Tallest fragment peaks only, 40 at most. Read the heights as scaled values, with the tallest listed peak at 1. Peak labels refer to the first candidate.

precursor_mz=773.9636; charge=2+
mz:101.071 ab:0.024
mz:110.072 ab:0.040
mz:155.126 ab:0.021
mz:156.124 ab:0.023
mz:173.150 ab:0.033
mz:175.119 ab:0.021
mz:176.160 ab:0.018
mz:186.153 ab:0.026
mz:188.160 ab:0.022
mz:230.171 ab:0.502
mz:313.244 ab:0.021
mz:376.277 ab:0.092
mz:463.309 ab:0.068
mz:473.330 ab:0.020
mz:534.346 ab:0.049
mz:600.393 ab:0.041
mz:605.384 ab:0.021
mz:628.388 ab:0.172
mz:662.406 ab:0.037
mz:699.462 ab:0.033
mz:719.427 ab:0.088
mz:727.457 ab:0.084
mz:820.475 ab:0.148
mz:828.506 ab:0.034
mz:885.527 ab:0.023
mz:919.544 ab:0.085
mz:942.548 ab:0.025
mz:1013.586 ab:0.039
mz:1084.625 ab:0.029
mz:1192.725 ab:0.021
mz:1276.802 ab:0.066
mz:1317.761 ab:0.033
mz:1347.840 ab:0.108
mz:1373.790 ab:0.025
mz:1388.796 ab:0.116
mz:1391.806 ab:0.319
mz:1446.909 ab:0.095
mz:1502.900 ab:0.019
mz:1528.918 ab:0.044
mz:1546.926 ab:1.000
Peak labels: 230.171 (whole tag) | 376.277 (y1+) | 463.309 (y2+) | 534.346 (y3+) | 600.393 (a3+) | 605.384 (y4+) | 628.388 (b3+) | 662.406 (y5+) | 699.462 (a4+) | 719.427 (y6+) | 727.457 (b4+) | 820.475 (y7+) | 828.506 (b5+) | 885.527 (b6+) | 919.544 (y8+) | 942.548 (b7+) | 1013.586 (b8+) | 1084.625 (b9+) | 1546.926 (prec+)
Rank 1: (tmt)-VAK(succ)VTGGAASK(tmt), fairly high, 90%
Modifications: a TMT 6/10/11-plex tag on the N-terminus, succinylation on K3 and a TMT 6/10/11-plex tag on K11; Mass error: -0.4 ppm; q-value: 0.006; Protein: Large ribosomal subunit protein uL29 (RPL35, P42766); Position in protein: 33-43; Taxon: Homo sapiens; Measured neutral mass: 1545.913 Da; Residues the ladder does not order: V1-K3

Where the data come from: The material is from Homo sapiens. The sample: strain: iPSC line with NKX2-1 GFP and SFTPC tdTomato reporters; material: iPSC-derived alveolar epithelial type 2 cells; genotype: doxycycline-inducible KRAS G12D in AAVS1; extract: whole proteome; tmt mix: doxycycline vs vehicle. Proteins were proteolysed with trypsin. Source instrument: Q Exactive HF-X. Multiply charged fragments may be listed at their singly charged m/z, since the data were charge-deconvoluted.